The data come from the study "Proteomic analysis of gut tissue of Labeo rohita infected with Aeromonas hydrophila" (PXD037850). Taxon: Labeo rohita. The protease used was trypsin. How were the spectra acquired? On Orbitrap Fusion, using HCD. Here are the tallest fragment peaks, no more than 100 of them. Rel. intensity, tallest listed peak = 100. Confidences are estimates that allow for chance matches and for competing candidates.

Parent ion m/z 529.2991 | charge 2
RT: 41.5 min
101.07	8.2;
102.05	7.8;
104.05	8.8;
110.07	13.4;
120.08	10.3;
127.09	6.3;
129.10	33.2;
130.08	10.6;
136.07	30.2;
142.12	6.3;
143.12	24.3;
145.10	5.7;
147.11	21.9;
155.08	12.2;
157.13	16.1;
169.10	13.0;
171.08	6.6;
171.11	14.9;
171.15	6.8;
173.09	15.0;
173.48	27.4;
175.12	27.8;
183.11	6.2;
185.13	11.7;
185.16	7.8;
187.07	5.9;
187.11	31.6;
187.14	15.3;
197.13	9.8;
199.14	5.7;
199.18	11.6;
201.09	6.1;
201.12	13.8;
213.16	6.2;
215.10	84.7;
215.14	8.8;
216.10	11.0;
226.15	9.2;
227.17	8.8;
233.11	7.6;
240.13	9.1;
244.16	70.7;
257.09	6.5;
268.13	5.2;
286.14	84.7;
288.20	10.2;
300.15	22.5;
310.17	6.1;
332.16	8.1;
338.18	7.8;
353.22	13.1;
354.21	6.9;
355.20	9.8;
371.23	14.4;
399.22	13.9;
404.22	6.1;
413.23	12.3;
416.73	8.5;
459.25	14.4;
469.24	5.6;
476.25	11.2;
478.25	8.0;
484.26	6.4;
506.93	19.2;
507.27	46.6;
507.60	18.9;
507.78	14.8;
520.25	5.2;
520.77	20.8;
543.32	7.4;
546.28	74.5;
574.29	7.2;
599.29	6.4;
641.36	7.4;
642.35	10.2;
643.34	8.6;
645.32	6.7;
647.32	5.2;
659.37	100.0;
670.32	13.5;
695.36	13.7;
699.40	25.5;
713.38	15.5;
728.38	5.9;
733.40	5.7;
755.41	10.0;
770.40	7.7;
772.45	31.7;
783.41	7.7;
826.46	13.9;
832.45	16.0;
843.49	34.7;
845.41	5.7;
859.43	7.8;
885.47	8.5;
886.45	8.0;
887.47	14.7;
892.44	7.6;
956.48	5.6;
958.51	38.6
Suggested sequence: VDALLSSQPK - 0.99
Molecular formula: C46H80N12O16
Theoretical neutral mass: 1056.5815 Da
Precursor mass error: +2.0 ppm
Explained intensity: 51%
Bond coverage: 8 of 9
Organism: Labeo rohita
Peaks accounted for: 659.37 [y6] | 215.10 [b2] | 286.14 [b3] | 546.28 [y5] | 244.16 [y2] | 958.51 [y9] | 843.49 [y8] | 129.10 [y1-H2O] | 772.45 [y7] | 187.11 [a2] | 300.15 [internal-DAL] | 147.11 [y1] | 157.13 [internal-AL-CO] | 371.23 [a4] | 459.25 [y4] | 399.22 [b4] | 826.46 [y8-NH3] | 201.12 [internal-LS] | 185.13 [internal-AL] | 199.18 [internal-LL-CO] | 130.08 [y1-NH3] | 355.20 [y3-NH3] | 226.15 [y2-H2O] | 227.17 [internal-LL] | 101.07 [immonium Q] | 641.36 [y6-H2O] | 354.21 [y3-H2O] | 183.11 [internal-LS-H2O] | 187.07 [internal-DA] | 268.13 [b3-H2O]